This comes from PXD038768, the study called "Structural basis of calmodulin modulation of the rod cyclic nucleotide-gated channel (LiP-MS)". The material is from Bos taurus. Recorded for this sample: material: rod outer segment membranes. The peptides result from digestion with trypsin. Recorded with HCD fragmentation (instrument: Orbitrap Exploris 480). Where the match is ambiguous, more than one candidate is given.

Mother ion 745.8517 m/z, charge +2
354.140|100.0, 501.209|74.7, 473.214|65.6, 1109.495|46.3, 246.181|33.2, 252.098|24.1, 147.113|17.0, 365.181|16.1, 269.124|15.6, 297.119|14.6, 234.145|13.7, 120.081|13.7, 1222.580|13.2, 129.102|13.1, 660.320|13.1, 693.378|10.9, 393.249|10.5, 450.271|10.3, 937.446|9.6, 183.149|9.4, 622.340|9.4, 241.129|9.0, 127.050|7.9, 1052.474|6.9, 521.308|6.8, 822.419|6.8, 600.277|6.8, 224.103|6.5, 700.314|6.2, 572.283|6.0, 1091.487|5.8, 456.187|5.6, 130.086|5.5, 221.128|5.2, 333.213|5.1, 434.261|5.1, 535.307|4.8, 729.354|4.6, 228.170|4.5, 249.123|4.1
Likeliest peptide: (cam)-NPLGDDEASTTVSK
How sure: low
What each peak is: {"y1 +K": 147.113, "y2 +S": 234.145, "y3 +V": 333.213, "y4 +T": 434.261, "y5 +T": 535.307, "y6 +S": 622.340, "y7 +A": 693.378, "y8 +E": 822.419, "y9 +D": 937.446, "y10 +D": 1052.474, "y11 +G": 1109.495, "y12 +L": 1222.580, "y13^2 +P": 660.320, "b2 +(cam)-NP": 269.124, "y1-H2O": 129.102, "y1-NH3": 130.086, "y11-H2O": 1091.487, "b2-NH3": 252.098, "b3-NH3": 365.181, "a2": 241.129}